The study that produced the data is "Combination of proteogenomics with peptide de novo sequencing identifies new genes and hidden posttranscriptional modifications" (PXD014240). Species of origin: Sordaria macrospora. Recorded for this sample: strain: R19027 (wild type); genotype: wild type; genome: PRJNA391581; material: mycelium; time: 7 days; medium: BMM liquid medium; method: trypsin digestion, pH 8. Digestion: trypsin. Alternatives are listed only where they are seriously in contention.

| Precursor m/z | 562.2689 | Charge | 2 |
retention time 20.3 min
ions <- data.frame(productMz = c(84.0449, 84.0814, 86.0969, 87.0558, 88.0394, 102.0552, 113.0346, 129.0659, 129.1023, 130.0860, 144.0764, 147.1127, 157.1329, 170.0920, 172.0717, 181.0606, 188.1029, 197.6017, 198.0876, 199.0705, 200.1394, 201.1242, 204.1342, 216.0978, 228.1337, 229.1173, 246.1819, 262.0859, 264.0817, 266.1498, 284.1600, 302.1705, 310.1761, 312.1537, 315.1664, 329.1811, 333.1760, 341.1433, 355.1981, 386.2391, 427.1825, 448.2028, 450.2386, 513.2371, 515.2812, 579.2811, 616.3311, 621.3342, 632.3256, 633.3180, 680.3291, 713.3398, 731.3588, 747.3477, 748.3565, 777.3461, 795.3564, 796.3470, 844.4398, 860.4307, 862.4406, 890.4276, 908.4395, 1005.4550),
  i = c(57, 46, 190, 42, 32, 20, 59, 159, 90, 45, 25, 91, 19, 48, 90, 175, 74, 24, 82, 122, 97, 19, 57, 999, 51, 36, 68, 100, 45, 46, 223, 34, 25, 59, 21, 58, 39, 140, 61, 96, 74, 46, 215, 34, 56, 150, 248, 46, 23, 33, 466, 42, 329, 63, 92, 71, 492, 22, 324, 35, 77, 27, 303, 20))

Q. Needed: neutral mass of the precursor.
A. Take the m/z, subtract 1.00728, multiply what remains by 2, and you get 1122.523 Da.

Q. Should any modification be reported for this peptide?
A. Yes. Modification entry: oxidation on M8.

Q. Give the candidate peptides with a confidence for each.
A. TNLDTEGM[Oxidation]VK
Certainty: very strong

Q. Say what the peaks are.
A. y1 (147.1127) | y2 (246.1819) | y4 (450.2386) | y5 (579.2811) | y6 (680.3291) | y7 (795.3564) | y8 (908.4395) | b2 (216.0978) | b3 (329.1811) | y1-H2O (129.1023) | y1-NH3 (130.0860) | y4-CH4SO (386.2391) | y5-CH4SO (515.2812) | y6-CH4SO (616.3311) | y7-CH4SO (731.3588) | y7-H2O (777.3461) | y8-CH4SO (844.4398) | y8-H2O (890.4276) | y9-NH3 (1005.4550) | b2-H2O (198.0876) | b2-NH3 (199.0705) | b3-NH3 (312.1537) | b4-NH3 (427.1825) | a2 (188.1029) | int(NL-CO) (200.1394) | int(LD-CO) (201.1242) | int(NL) (228.1337) | int(LD) (229.1173) | Imm-E-H2O (84.0449) | Imm-K-NH3 (84.0814) | Imm-L/I (86.0969) | Imm-N (87.0558) | Imm-D (88.0394) | Imm-E (102.0552)
Further peaks fit a co-eluting peptide: NM[Oxidation]IDAIDEGK (2+), giving y2 (204.1342) | b2 (262.0859) | y3 (333.1760) | y4 (448.2028) | y6 (632.3256) | y7 (747.3477) | y8 (860.4307)